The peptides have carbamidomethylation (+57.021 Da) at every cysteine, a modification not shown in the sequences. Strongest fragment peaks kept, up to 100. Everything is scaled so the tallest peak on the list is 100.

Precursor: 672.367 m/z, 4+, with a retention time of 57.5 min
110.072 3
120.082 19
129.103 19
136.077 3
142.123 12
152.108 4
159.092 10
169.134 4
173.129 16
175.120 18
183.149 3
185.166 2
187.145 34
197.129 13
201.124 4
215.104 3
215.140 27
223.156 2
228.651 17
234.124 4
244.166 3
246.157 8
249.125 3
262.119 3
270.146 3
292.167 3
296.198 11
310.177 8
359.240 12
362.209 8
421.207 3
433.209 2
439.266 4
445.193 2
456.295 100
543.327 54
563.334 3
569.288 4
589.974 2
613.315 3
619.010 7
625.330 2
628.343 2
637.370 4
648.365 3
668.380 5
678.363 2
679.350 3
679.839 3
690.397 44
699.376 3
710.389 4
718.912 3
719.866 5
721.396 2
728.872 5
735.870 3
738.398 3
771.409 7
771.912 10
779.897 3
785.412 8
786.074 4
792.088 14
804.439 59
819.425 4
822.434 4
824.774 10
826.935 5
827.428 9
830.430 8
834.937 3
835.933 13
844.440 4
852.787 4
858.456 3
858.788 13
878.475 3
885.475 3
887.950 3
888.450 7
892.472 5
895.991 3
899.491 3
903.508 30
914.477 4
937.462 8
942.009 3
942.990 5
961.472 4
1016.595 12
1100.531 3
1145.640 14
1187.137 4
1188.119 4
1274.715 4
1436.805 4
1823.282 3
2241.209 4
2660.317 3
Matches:
1) LTVDEWKQHIYKEIVNFSPIAR, probability 0.99
Modifications: none
Formula: C125H192N32O34
Monoisotopic mass: 2685.4279 Da
Intensity explained: 71%
Cleavages seen: 18 of 21
Protein's organism: Homo sapiens
Observed mass: 2685.439 Da
Stretches of unproven order: D4-E5, K7-H9
What each peak is: imm. H (110.072) | imm. F (120.082) | imm. Y (136.077) | imm. W (159.092) | internal-TV-CO (173.129) | y1 (175.120) | a2 (187.145) | b2-H2O (197.129) | internal-TV (201.124) | internal-VD (215.104) | b2 (215.140) | y4(2+) (228.651) | internal-NF-CO (234.124) | y2 (246.157) | internal-NF (262.119) | internal-YK (292.167) | b3-H2O (296.198) | y3 (359.240) | internal-YKE (421.207) | y4-NH3 (439.266) | internal-TVDE (445.193) | y4 (456.295) | y5 (543.327) | b9(2+) (569.288) | b15(3+) (628.343) | y11(2+) (637.370) | y16(3+) (648.365) | y6 (690.397) | y17(3+) (710.389) | b12(2+) (771.409) | b12(2+) M+1 (771.912) | y7 (804.439) | y20(3+) (824.774) | b13-H2O(2+) (826.935) | b13-NH3(2+) (827.428) | b13(2+) (835.933) | y21(3+) (858.456) | b14(2+) (892.472) | y15-NH3(2+) (899.491) | y8 (903.508) | b15(2+) (942.009) | y9 (1016.595) | y10 (1145.640) | y19(2+) (1187.137) | y12 (1436.805) | y18-NH3 (2241.209)

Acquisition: The origin of the sample is Homo sapiens. For digestion, trypsin was used. Precursors were fragmented using HCD.